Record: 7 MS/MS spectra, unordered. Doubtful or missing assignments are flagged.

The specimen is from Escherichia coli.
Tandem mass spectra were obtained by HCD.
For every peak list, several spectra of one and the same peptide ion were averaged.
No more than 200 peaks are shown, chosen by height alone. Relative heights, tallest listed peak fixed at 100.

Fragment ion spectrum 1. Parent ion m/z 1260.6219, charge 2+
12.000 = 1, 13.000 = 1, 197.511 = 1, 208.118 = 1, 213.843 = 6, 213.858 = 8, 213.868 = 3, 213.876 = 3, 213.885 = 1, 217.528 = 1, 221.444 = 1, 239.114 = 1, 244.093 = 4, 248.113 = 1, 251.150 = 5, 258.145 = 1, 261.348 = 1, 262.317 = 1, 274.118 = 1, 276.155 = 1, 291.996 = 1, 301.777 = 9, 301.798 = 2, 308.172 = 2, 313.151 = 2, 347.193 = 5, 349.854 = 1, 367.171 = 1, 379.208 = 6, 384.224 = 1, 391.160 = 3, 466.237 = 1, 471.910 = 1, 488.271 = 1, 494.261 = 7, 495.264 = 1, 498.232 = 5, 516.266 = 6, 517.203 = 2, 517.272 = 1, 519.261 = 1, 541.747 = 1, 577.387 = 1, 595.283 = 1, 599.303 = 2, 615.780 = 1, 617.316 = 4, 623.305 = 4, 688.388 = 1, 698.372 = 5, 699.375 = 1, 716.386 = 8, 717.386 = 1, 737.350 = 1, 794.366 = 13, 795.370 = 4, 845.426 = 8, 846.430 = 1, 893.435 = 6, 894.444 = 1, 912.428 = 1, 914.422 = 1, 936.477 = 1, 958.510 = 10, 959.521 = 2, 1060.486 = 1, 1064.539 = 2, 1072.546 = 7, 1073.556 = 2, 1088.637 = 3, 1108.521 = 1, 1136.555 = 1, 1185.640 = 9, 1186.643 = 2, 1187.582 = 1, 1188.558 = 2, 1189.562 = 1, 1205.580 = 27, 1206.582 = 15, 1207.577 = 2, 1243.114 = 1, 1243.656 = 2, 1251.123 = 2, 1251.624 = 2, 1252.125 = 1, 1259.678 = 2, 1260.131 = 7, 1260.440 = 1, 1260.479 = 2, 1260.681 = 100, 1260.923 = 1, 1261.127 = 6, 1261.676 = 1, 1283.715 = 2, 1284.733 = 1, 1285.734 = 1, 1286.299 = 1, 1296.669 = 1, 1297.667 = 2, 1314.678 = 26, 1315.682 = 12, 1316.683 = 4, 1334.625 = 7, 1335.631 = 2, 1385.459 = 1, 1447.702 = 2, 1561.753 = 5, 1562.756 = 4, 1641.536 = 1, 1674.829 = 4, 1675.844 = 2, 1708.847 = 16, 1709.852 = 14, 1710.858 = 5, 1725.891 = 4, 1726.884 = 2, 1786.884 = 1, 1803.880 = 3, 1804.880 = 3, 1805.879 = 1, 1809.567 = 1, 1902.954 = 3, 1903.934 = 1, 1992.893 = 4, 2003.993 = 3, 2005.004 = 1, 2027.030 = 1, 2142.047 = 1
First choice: LHGAHTVELNLEPSQ[Deamidated]VGNEFAEK
Probability: 85%
Not ruled out: LHGAHTVELN[Deamidated]LEPSQVGNEFAEK (10%)
Elemental formula: C110H170N30O38
Protein match: NAD-dependent protein deacylase (cobB, P75960)
Residues: 231-253
Order not fixed by the main ion series: L1-H2, P13-Q15
What each peak is, assuming the first: HT internal at 239.114 | NE internal at 244.093 | b_2 at 251.150 | y_2-H2O at 258.145 | y_2 at 276.155 | b_3 at 308.172 | y_3 at 347.193 | GAHT internal at 367.171 | b_4 at 379.208 | NEF internal at 391.160 | a_5 at 488.271 | y_4 at 494.261 | y_4 M+1 at 495.264 | b_5 at 516.266 | b_5 M+1 at 517.272 | b_6-H2O at 599.303 | b_6 at 617.316 | y_5 at 623.305 | a_7 at 688.388 | b_7-H2O at 698.372 | b_7-H2O M+1 at 699.375 | b_7 at 716.386 | b_7 M+1 at 717.386 | y_6 at 737.350 | y_7 at 794.366 | y_7 M+1 at 795.370 | b_8 at 845.426 | b_8 M+1 at 846.430 | y_8 at 893.435 | y_8 M+1 at 894.444 | b_9 at 958.510 | b_9 M+1 at 959.521 | b_10 at 1072.546 | b_10 M+1 at 1073.556 | b_11 at 1185.640 | b_11 M+1 at 1186.643 | b_22^2 at 1187.582 | y_11-H2O at 1188.558 | y_11-H2O M+1 at 1189.562 | b_12-H2O at 1296.669 | b_12-NH3 at 1297.667 | b_12 at 1314.678 | b_12 M+1 at 1315.682 | b_12 M+2 at 1316.683 | b_16-H2O at 1708.847 | b_16-H2O M+1 at 1709.852 | b_16-H2O M+2 at 1710.858 | y_17 at 1903.934 | y_19 at 2142.047

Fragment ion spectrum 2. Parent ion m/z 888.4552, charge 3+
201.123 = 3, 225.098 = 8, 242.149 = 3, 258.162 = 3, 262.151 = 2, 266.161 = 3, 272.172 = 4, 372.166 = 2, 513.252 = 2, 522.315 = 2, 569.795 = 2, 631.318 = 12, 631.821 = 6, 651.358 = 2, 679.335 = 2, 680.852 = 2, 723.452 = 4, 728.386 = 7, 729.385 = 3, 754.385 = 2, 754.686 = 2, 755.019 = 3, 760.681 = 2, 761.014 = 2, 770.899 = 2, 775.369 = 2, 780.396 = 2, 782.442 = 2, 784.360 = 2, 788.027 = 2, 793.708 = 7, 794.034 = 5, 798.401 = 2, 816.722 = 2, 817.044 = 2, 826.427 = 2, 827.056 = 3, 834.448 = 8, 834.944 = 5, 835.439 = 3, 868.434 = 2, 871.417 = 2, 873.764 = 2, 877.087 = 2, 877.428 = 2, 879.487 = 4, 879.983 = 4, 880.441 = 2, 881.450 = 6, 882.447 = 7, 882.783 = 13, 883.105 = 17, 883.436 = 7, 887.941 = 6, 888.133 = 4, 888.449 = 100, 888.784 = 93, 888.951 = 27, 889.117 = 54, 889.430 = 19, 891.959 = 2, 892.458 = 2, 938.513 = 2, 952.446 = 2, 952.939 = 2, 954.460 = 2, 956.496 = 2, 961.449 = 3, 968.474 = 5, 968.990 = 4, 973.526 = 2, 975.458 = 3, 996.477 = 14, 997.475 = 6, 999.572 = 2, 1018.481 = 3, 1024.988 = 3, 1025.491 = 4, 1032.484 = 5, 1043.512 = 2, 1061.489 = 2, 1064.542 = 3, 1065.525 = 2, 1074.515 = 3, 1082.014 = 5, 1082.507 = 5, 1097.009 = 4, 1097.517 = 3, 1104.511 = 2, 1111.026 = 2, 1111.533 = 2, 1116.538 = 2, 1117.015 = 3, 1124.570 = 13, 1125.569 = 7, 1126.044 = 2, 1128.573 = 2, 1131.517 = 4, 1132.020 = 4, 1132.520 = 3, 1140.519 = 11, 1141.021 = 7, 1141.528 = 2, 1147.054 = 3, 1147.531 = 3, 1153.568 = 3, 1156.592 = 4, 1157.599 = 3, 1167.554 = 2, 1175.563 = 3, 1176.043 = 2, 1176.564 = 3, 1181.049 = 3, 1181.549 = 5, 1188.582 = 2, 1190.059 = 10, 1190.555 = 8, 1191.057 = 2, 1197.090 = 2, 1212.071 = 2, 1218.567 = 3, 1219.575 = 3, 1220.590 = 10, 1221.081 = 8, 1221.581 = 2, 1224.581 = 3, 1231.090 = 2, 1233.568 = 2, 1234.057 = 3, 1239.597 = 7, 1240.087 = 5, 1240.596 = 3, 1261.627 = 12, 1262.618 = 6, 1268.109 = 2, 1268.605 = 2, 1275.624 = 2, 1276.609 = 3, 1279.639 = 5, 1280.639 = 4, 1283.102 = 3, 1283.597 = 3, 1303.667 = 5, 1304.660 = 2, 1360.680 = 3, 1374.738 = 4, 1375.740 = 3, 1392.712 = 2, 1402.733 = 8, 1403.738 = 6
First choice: QRTWGVPMSLFVHKDTEELHPR
Probability: 99%
Elemental formula: C119H183N35O33S
Protein match: Isoleucine--tRNA ligase (ileS, P00956)
Residues: 467-488
Order not fixed by the main ion series: Q1-V6, P7-S9, L19-H20, P21-R22
What each peak is: y_2 at 272.172 | b_9-H2O^2 at 513.252 | y_4 at 522.315 | b_10-H2O^2 at 569.795 | y_10^2 at 631.318 | y_10^2 M+1 at 631.821 | y_5 at 651.358 | y_11^2 at 680.852 | b_6 at 728.386 | b_6 M+1 at 729.385 | y_12^2 at 754.385 | y_6 at 780.396 | b_14^2 at 834.448 | b_14^2 M+1 at 834.944 | b_14^2 M+2 at 835.439 | y_7 at 881.450 | precursor-H2O^3 at 882.447 | precursor-H2O^3 M+1 at 882.783 | precursor-H2O^3 M+2 at 883.105 | precursor-H2O^3 M+3 at 883.436 | precursor^3 at 888.449 | precursor^3 M+1 at 888.784 | precursor^3 M+2 at 889.117 | b_15^2 at 891.959 | b_15^2 M+1 at 892.458 | y_8 at 996.477 | y_8 M+1 at 997.475 | b_9-H2O at 1025.491 | b_9 at 1043.512 | y_9 at 1124.570 | y_9 M+1 at 1125.569 | b_10 at 1156.592 | b_10 M+1 at 1157.599 | y_10 at 1261.627 | y_10 M+1 at 1262.618 | b_11 at 1303.667 | b_11 M+1 at 1304.660 | a_12 at 1374.738 | a_12 M+1 at 1375.740 | b_12 at 1402.733 | b_12 M+1 at 1403.738

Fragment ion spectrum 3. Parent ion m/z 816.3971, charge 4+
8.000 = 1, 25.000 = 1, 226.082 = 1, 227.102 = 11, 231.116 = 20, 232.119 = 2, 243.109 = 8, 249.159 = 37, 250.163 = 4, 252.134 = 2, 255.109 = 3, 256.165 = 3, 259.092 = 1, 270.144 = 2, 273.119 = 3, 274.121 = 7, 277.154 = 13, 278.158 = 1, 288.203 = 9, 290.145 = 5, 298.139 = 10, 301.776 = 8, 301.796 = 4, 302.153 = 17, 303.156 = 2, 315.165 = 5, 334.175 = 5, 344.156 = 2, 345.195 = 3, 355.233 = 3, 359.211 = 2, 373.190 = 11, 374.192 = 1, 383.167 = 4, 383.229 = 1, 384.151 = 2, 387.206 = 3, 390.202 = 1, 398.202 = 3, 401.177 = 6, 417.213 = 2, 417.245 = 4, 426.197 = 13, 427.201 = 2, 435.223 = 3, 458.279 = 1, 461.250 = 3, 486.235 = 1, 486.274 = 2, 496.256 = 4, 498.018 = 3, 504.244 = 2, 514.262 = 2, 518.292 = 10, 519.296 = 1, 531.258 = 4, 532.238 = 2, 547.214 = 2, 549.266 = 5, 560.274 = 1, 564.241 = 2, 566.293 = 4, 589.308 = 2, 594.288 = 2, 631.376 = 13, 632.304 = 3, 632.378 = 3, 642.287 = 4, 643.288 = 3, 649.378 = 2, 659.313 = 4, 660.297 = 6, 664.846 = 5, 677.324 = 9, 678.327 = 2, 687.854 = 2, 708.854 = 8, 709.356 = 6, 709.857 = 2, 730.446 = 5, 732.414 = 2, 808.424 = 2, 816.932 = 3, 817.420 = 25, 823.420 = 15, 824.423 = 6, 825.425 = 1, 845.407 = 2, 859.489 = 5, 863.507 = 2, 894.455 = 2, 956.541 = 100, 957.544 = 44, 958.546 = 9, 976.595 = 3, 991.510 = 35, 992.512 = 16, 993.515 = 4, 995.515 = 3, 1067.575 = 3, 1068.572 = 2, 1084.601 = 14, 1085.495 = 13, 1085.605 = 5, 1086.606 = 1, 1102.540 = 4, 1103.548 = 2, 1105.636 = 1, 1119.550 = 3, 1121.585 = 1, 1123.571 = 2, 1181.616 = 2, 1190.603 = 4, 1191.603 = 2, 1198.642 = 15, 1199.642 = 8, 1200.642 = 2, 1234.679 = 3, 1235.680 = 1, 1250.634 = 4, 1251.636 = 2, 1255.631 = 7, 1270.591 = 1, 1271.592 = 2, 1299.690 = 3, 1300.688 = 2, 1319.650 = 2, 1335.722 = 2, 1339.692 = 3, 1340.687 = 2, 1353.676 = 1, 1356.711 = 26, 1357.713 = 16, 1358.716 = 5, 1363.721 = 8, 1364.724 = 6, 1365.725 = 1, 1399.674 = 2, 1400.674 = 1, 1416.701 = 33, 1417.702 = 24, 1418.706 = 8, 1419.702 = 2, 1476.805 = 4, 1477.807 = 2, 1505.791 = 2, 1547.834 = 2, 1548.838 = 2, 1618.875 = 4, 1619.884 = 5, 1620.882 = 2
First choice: LDTFEAEKNQQVFY[Phospho]IGTNQPEVLTEIR
Probability: 85%
Not ruled out: something unlisted (15%)
Elemental formula: C142H221N36O50P
Protein match: Quinone-dependent D-lactate dehydrogenase (dld, P06149)
Residues: 267-293
Order not fixed by the main ion series: L1-I15, I26-R27
What each peak is: GTN-H2O internal at 255.109 | GTN internal at 273.119 | y_2 at 288.203 | TNQ internal at 344.156 | GTNQ internal at 401.177 | y_3 at 417.245 | y_4 at 518.292 | y_4 M+1 at 519.296 | y_5 at 631.376 | y_5 M+1 at 632.378 | y_6 at 730.446 | y_7 at 859.489 | y_8 at 956.541 | y_8 M+1 at 957.544 | y_8 M+2 at 958.546 | y_9-NH3 at 1067.575 | y_9-NH3 M+1 at 1068.572 | y_9 at 1084.601 | y_9 M+1 at 1085.605 | y_9 M+2 at 1086.606 | y_10-NH3 at 1181.616 | y_10 at 1198.642 | y_10 M+1 at 1199.642 | y_10 M+2 at 1200.642 | y_11 at 1299.690 | y_11 M+1 at 1300.688 | y_12-NH3 at 1339.692 | y_12-NH3 M+1 at 1340.687 | y_12 at 1356.711 | y_12 M+1 at 1357.713 | y_12 M+2 at 1358.716

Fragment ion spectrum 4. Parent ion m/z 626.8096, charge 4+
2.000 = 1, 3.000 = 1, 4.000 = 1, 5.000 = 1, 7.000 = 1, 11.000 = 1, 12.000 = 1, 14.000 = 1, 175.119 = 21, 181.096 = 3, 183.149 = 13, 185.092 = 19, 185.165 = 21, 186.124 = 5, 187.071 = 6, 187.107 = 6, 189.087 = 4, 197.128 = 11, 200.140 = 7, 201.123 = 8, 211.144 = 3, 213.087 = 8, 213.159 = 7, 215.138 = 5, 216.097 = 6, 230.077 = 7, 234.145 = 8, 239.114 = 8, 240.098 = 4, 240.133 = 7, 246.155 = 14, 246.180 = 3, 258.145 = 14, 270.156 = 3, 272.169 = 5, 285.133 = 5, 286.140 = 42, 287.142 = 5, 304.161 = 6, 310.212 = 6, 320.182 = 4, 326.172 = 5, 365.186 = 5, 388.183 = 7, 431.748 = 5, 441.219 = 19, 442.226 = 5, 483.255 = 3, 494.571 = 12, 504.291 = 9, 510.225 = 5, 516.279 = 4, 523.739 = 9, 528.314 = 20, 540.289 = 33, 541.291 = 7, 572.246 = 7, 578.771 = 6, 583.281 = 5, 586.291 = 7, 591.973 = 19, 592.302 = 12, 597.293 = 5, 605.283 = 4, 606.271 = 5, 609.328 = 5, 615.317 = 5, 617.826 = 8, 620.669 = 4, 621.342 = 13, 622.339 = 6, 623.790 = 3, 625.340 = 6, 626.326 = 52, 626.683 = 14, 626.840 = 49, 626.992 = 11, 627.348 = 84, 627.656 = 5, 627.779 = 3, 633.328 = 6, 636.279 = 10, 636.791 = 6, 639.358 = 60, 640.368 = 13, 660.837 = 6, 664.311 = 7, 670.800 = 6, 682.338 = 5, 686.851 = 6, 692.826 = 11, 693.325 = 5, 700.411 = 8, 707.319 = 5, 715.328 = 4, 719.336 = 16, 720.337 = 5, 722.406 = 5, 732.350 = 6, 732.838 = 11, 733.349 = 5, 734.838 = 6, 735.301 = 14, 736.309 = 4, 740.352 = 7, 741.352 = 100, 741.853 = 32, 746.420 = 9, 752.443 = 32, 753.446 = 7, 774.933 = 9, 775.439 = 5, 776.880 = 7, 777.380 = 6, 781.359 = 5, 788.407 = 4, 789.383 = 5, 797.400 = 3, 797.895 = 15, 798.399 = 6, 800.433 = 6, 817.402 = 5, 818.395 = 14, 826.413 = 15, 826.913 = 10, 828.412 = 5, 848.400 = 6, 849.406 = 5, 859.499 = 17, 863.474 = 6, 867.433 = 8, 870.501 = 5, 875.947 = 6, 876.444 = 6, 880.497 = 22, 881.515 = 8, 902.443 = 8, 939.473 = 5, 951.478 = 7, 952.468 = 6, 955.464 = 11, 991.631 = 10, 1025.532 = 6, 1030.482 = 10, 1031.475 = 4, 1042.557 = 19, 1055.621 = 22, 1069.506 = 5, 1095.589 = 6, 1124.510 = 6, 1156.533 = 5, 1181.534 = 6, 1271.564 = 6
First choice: SPTPDEPGHTLGGYSQQIVVHER
Probability: 99%
Elemental formula: C108H166N32O37
Protein match: Aldehyde reductase YahK (yahK, P75691)
Residues: 116-138
Order not fixed by the main ion series: S1-P2, P4-E6, P7-T10, S15-Q16
What each peak is: y_1 at 175.119 | b_2 at 185.092 | a_3 at 258.145 | b_3 at 286.140 | b_3 M+1 at 287.142 | y_2 at 304.161 | y_5^2 at 320.182 | b_4-H2O at 365.186 | y_7-H2O^2 at 431.748 | y_3 at 441.219 | y_3 M+1 at 442.226 | b_10^2 at 510.225 | y_4 at 540.289 | y_4 M+1 at 541.291 | y_5-H2O at 621.342 | y_5-H2O M+1 at 622.339 | b_13^2 at 623.790 | y_5 at 639.358 | y_5 M+1 at 640.368 | y_12^2 at 686.851 | y_6 at 752.443 | y_6 M+1 at 753.446 | y_7-NH3 at 863.474 | y_7 at 880.497 | y_7 M+1 at 881.515 | y_17^2 at 939.473 | y_9 at 1095.589

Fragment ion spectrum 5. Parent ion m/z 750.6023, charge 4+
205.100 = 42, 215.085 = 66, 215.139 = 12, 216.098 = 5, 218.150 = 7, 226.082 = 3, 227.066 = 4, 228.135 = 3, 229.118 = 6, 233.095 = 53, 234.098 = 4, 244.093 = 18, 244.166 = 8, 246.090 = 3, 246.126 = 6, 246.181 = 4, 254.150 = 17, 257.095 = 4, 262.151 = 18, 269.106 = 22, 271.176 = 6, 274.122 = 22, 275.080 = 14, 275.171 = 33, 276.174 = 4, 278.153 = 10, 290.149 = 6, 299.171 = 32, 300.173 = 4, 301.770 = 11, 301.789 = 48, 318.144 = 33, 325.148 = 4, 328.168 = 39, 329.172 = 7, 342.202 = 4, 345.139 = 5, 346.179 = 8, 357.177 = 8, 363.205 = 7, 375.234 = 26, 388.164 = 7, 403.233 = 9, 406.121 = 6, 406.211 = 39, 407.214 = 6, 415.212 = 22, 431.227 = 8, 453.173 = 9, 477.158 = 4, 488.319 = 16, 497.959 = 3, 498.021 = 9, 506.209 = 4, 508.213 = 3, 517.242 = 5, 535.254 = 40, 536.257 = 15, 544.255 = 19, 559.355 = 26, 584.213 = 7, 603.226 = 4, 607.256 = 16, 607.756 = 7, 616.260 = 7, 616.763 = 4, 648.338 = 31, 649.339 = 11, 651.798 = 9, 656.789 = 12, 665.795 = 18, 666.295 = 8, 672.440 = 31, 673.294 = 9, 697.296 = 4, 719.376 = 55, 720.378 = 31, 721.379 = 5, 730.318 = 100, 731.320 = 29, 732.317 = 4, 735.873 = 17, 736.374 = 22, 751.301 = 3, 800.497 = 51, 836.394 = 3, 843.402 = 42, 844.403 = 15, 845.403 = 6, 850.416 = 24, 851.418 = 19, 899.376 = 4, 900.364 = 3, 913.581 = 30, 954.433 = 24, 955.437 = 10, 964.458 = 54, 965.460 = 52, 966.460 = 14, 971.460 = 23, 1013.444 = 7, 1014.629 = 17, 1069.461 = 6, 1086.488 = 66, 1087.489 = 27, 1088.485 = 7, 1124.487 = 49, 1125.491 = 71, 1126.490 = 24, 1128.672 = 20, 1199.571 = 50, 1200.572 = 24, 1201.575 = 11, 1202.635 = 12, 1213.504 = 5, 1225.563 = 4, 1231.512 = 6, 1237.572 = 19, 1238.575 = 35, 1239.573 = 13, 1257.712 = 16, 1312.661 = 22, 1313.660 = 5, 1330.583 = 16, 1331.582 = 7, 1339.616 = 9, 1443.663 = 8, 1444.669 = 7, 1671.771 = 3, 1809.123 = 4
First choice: [Carboxymethyl]-ANLPGYLGNC[Carboxymethyl]HSSGTVILDQLGEEHMK
Probability: 90%
Elemental formula: C127H199N35O45S2
Protein match: Phosphopentomutase (deoB, P0A6K6)
Residues: 136-162
Order not fixed by the main ion series: A1-N2, P4-V16, M26-K27
What each peak is: a_2 at 216.098 | b_2-H2O at 226.082 | b_2-NH3 at 227.066 | b_2 at 244.093 | y_2 at 278.153 | QLG internal at 299.171 | QLG internal M+1 at 300.173 | PGY internal at 318.144 | ILD internal at 342.202 | b_3 at 357.177 | y_3 at 415.212 | LPGY internal at 431.227 | GEEH internal at 453.173 | y_4 at 544.255 | y_5 at 673.294 | y_6 at 730.318 | y_6 M+1 at 731.320 | y_6 M+2 at 732.317 | y_7 at 843.402 | y_7 M+1 at 844.403 | y_7 M+2 at 845.403 | y_8-NH3 at 954.433 | y_8-NH3 M+1 at 955.437 | y_8 at 971.460 | y_9-NH3 at 1069.461 | y_9 at 1086.488 | y_9 M+1 at 1087.489 | y_9 M+2 at 1088.485 | y_10 at 1199.571 | y_10 M+1 at 1200.572 | y_10 M+2 at 1201.575 | y_11 at 1312.661 | y_11 M+1 at 1313.660

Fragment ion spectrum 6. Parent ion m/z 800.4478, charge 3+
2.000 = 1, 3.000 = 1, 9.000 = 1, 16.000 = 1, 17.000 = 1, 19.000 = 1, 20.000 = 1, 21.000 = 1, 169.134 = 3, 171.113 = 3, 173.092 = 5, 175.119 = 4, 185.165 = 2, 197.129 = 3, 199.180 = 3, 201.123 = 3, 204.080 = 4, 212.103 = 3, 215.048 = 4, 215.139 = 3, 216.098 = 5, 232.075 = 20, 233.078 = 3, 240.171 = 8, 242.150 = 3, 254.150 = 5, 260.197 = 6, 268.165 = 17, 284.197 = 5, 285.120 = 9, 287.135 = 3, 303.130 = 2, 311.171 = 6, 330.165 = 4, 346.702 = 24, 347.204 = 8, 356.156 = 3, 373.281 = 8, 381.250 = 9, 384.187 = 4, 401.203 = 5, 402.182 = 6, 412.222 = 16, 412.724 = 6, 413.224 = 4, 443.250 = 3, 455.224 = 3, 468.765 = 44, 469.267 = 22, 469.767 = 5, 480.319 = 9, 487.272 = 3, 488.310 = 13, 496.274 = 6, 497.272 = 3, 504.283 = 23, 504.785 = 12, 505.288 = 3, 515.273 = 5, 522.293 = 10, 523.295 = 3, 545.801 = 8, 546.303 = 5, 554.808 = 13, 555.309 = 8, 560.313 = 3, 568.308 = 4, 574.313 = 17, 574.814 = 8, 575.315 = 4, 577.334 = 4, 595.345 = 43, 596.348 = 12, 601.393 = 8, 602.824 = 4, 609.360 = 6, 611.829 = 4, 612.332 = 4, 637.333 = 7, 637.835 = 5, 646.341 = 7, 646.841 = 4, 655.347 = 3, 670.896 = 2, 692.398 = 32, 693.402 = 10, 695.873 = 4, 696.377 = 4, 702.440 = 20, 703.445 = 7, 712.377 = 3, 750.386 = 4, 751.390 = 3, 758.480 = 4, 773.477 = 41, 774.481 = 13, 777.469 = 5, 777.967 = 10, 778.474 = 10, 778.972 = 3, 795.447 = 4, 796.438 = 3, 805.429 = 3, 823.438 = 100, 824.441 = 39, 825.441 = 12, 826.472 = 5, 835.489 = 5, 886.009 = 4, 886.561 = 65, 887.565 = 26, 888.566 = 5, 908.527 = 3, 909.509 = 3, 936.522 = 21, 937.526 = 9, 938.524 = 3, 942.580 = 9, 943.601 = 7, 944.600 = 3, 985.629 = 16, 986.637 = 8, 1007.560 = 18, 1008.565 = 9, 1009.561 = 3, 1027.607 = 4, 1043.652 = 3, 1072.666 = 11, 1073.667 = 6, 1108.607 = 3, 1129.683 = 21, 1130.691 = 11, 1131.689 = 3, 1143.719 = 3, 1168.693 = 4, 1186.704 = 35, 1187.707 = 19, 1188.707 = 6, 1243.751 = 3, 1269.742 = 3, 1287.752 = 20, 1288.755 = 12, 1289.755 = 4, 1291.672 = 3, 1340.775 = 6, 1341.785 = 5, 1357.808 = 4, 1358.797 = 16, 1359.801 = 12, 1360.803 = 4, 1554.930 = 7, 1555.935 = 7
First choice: MALIVDPM[Carbamidomethyl]LATGGSVIATIDLLK
Probability: 70%
Not ruled out: MALIVD[Carbamidomethyl]PMLATGGSVIATIDLLK (15%); M[Carbamidomethyl]ALIVDPMLATGGSVIATIDLLK (5%)
Protein match: Uracil phosphoribosyltransferase (upp, P0A8F0)
Residues: 125-147
What each peak is, assuming the first: TGG internal at 216.098 | y_2 at 260.197 | VIA internal at 284.197 | ATGG internal at 287.135 | TGGS internal at 303.130 | TID internal at 330.165 | y_3 at 373.281 | ATID internal at 401.203 | TIDL internal at 443.250 | y_4 at 488.310 | y_5 at 601.393 | y_14-H2O^2 at 670.896 | y_6 at 702.440 | y_6 M+1 at 703.445 | y_7 at 773.477 | y_7 M+1 at 774.481 | y_8 at 886.561 | y_8 M+1 at 887.565 | y_8 M+2 at 888.566 | y_9 at 985.629 | y_9 M+1 at 986.637 | y_10 at 1072.666 | y_10 M+1 at 1073.667 | y_11 at 1129.683 | y_11 M+1 at 1130.691 | y_11 M+2 at 1131.689 | y_12-H2O at 1168.693 | y_12 at 1186.704 | y_12 M+1 at 1187.707 | y_12 M+2 at 1188.707 | y_13-H2O at 1269.742 | y_13 at 1287.752 | y_13 M+1 at 1288.755 | y_13 M+2 at 1289.755 | y_14-H2O at 1340.775 | y_14-H2O M+1 at 1341.785 | y_14 at 1358.797 | y_14 M+1 at 1359.801 | y_14 M+2 at 1360.803

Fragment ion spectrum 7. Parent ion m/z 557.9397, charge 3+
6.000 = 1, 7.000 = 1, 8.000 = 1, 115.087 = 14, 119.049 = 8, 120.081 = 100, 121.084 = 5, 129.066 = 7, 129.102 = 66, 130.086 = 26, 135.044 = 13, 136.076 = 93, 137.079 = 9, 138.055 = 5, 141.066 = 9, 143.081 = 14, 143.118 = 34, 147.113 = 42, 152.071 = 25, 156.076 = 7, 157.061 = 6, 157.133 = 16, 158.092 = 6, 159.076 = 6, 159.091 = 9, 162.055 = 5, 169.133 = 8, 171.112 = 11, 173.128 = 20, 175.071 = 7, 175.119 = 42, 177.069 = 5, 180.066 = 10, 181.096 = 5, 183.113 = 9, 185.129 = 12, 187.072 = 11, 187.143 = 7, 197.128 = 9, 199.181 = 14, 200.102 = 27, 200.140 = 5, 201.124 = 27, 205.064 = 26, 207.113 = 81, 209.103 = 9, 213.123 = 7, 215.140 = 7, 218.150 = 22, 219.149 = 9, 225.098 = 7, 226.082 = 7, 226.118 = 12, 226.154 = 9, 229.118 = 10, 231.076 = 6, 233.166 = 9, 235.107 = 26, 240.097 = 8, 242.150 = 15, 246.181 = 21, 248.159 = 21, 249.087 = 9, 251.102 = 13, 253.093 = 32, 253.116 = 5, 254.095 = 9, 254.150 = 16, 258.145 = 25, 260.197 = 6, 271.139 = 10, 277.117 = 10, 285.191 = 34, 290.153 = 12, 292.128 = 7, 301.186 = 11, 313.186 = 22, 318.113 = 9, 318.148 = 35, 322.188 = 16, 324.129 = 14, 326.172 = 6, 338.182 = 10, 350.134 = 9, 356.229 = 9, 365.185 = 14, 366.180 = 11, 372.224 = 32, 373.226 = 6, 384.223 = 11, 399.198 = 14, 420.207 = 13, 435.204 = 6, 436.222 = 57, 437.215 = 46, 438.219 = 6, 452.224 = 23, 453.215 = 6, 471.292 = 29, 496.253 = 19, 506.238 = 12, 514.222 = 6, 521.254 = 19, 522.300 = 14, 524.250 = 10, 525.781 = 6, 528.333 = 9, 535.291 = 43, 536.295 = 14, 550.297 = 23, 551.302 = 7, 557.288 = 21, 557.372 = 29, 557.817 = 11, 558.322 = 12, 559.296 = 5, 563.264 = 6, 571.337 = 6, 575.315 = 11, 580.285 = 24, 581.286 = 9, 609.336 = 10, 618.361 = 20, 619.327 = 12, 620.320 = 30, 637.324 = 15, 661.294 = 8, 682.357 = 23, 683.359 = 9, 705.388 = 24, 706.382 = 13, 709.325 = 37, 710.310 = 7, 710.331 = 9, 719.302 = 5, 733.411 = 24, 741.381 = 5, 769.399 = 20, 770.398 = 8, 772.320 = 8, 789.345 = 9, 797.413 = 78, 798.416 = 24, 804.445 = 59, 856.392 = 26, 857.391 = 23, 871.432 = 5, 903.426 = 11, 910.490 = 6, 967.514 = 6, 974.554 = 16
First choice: IAHDISSY[Oxidation]SFVAM[Oxidation]AK
Probability: 99%
Elemental formula: C74H114N18O24S
Protein match: Enoyl-[acyl-carrier-protein] reductase [NADH] FabI (fabI, P0AEK4)
Residues: 115-129
Order not fixed by the main ion series: I1-A2, S7-Y8
What each peak is: imm(F) at 120.081 | imm(F) M+1 at 121.084 | y_1-H2O at 129.102 | y_1-NH3 at 130.086 | imm(Y) at 136.076 | imm(Y) M+1 at 137.079 | y_1 at 147.113 | a_2 at 157.133 | b_2 at 185.129 | y_2-H2O at 200.140 | y_2-NH3 at 201.124 | y_2 at 218.150 | y_3-CH4SO at 301.186 | VAM[Oxidation] internal at 318.148 | b_3 at 322.188 | AHD internal at 324.129 | y_3 at 365.185 | HDI internal at 366.180 | y_4-CH4SO at 372.224 | y_4-CH4SO M+1 at 373.226 | y_4 at 436.222 | b_4 at 437.215 | b_4 M+1 at 438.219 | HDIS internal at 453.215 | y_5-CH4SO at 471.292 | a_5 at 522.300 | y_5 at 535.291 | y_5 M+1 at 536.295 | b_5 at 550.297 | b_5 M+1 at 551.302 | a_6 at 609.336 | y_6-CH4SO at 618.361 | b_6-H2O at 619.327 | b_6 at 637.324 | y_6 at 682.357 | y_6 M+1 at 683.359 | y_7-CH4SO at 705.388 | y_7-CH4SO M+1 at 706.382 | y_7 at 769.399 | y_7 M+1 at 770.398 | b_8 at 903.426